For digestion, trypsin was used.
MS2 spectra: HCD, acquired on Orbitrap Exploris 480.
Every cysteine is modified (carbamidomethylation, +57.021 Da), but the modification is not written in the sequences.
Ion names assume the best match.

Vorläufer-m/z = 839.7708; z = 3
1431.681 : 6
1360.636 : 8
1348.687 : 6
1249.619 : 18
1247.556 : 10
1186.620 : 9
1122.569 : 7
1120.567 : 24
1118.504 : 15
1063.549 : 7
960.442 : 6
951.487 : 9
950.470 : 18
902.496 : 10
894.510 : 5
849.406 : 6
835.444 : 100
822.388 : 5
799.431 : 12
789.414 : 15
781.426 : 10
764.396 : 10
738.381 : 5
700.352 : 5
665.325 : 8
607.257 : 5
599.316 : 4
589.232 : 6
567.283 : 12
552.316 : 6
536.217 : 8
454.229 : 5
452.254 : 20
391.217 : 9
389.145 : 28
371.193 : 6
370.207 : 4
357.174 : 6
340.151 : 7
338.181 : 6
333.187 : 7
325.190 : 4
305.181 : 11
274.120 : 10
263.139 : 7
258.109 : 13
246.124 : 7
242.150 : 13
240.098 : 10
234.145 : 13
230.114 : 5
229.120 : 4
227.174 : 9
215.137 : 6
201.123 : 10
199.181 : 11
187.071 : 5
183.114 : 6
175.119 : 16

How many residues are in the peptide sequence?
Peptide length = 21 residues.

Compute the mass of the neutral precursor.
Using (m/z − 1.00728) × 3, the mass is 2516.291 Da.

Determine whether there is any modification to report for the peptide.
None to report.

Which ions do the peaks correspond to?
y1 +R (175.119) | y2 +Y (338.181) | y4 +TI (552.316) | y5 +W (738.381) | y6 +P (835.444) | y7 +D (950.470) | y8 +I (1063.549) | y9 +G (1120.567) | y10 +E (1249.619) | y11 +V (1348.687) | b3 +QQL (370.207) | b5 +TQ (599.316) | b6 +T (700.352) | b7 +V (799.431) | y16-NH3²⁺ (951.487) | y19-NH3²⁺ (1122.569) | y20-NH3²⁺ (1186.620) | b2-NH3 (240.098) | b4-NH3 (454.229) | b7-H2O (781.426) | b8-H2O (894.510) | internal-TV-H2O (183.114) | internal-EG (187.071) | internal-TV (201.123) | internal-LT (215.137) | internal-EV (229.120) | internal-TQ (230.114) | internal-QL (242.150) | internal-QE (258.109) | internal-QEV (357.174) | internal-LQE (371.193)

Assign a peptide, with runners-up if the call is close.
QQLTQTVLQEVEGIDPWTIYR, 99%